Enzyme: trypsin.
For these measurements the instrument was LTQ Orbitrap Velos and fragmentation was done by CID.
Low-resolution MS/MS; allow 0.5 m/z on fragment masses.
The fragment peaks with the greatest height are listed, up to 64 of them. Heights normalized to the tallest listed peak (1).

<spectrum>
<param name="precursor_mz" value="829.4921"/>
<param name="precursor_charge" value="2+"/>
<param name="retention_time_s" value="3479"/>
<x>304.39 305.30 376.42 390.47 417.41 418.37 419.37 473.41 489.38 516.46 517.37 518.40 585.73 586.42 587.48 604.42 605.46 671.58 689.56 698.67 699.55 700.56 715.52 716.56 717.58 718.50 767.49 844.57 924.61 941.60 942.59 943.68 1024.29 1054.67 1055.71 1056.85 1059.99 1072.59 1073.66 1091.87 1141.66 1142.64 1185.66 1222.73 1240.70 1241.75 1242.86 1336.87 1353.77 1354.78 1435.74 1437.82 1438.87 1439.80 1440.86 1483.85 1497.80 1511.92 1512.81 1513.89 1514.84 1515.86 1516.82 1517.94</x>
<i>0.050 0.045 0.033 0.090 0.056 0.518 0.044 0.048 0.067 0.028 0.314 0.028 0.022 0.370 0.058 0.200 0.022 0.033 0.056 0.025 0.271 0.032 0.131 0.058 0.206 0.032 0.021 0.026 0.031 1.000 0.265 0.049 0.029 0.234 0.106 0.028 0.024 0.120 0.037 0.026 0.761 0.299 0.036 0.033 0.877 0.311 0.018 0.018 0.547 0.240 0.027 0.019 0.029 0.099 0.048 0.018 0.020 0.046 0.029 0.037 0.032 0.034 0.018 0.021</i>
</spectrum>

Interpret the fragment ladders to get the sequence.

The precursor, m/z 829.4921 with charge state 2+, has neutral mass 1656.970 Da.

Reading the y ions from the C-terminus, with water plus a proton (19.018) as the start:
y 473.41: +454.39 = a stretch of undetermined residues
y 586.42: +113.01 = L/I
y 715.52: +129.10 = E
y 844.57: +129.05 = E
y 941.60: +97.03 = P
y 1054.67: +113.07 = L/I
y 1141.66: +86.99 = S
y 1240.70: +99.04 = V
End of the y ladder to MH+: 417.28 = L/I with the terminal +304.21

With a proton (1.007) as the starting point, the b ladder from the N-terminus reads:
b1 418.37: +417.36 = L/I with the terminal +304.21
b2 517.37: +99.00 = V
b3 604.42: +87.05 = S
b4 717.58: +113.16 = L/I
b6 943.68: +226.10 = a gap that fits E + P, or L/I + L/I (order open)
b7 1072.59: +128.91 = E
b8 1185.66: +113.07 = L/I
b 1483.85: +298.19 = a stretch of undetermined residues
MH+ less water exceeds the last b ion by 156.12, corresponding to R

From these steps alone: [+304.2054]-LVSLPEEL[298.19 Da]R. I and L are not distinguished.

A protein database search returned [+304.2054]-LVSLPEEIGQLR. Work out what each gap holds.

- GQL: calculated 298.164, observed 298.19
The peptide's calculated mass is 1656.972 Da.

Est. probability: 99%
Peak assignments: 390.47 is a1, 418.37 is b1, 419.37 is b1 13C, 473.41 is y4, 489.38 is a2, 517.37 is b2, 518.40 is b2 13C, 586.42 is y5, 587.48 is y5 13C, 604.42 is b3, 605.46 is b3 13C, 689.56 is a4, 699.55 is b4-H2O, 700.56 is b4-H2O 13C, 715.52 is y6, 716.56 is y6 13C, 717.58 is b4, 718.50 is b4 13C, 844.57 is y7, 924.61 is y8-NH3, 941.60 is y8, 942.59 is y8 13C, 943.68 is b6, 1054.67 is y9, 1055.71 is y9 13C, 1072.59 is b7, 1073.66 is b7 13C, 1141.66 is y10, 1142.64 is y10 13C, 1185.66 is b8, 1222.73 is y11-H2O, 1240.70 is y11, 1241.75 is y11 13C, 1353.77 is b10-NH3, 1354.78 is b10-NH3 13C, 1483.85 is b11